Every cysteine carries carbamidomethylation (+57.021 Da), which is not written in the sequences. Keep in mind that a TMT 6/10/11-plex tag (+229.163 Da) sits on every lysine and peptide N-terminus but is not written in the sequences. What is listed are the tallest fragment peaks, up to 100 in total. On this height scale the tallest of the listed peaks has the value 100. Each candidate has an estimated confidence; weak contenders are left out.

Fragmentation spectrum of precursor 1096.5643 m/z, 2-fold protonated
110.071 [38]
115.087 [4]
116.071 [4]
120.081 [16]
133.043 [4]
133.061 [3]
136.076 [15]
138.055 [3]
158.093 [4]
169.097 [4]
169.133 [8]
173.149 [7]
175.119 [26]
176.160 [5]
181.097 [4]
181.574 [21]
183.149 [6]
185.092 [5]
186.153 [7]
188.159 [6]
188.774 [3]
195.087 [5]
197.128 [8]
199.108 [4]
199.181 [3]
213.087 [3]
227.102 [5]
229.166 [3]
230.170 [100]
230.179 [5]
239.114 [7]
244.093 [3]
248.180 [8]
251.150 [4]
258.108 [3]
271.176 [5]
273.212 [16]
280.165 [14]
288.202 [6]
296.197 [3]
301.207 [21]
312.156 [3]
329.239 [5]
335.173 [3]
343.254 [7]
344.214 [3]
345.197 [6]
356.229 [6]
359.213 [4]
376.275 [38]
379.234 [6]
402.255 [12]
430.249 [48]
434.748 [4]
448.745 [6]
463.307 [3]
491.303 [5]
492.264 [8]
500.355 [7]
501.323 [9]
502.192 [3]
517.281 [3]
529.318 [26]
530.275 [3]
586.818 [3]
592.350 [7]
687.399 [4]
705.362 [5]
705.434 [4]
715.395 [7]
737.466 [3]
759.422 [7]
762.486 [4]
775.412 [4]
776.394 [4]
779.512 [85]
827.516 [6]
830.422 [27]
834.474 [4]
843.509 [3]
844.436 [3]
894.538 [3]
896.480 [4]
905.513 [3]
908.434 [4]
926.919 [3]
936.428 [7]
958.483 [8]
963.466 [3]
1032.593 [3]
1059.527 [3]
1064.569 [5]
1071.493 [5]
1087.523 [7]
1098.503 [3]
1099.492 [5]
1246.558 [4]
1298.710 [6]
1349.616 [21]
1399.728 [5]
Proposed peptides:
1. AEVWDQEFDPVM(+15.99)VILR [confident, 99%]
Modified residues: oxidation on M12; Elemental formula: C97[13C]4H155N22[15N]O29S; Calculated monoisotopic mass: 2191.1186 Da; Mass error: -2.1 ppm; Cleavages seen: 11 of 15; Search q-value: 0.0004; From protein: E3 ubiquitin-protein ligase UBR3 (Ubr3, Q5U430); Precursor neutral mass: 2191.114 Da
Peak identities:
120.081 → Imm-F
158.093 → y1-17
175.119 → y1
230.170 → intact tag
271.176 → y2-17
273.212 → a1
288.202 → y2
301.207 → b1
312.156 → int. DPV
402.255 → a2
430.249 → b2
500.355 → y4
501.323 → a3
529.318 → b3
687.399 → a4
715.395 → b4
779.512 → y7-64
830.422 → b5
843.509 → y7
894.538 → y8-64
958.483 → b6
1059.527 → a7
1064.569 → precursor-64^2
1087.523 → b7
1298.710 → y11-64
1349.616 → b9

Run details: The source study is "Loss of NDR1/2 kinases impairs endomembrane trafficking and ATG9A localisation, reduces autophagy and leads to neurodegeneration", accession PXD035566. Sample origin: Mus musculus. Experimental condition: strain: C57BL/6J background; material: hippocampus; time: postnatal day 20; extract: total proteome (phospho-enrichment flow-through), high-pH reversed-phase fraction; tmt mix: 5 control and 5 Ndr1/2 double knockout hippocampi; fraction: high-pH fraction 4. Digested with trypsin. Which instrument and fragmentation? Orbitrap Eclipse and HCD.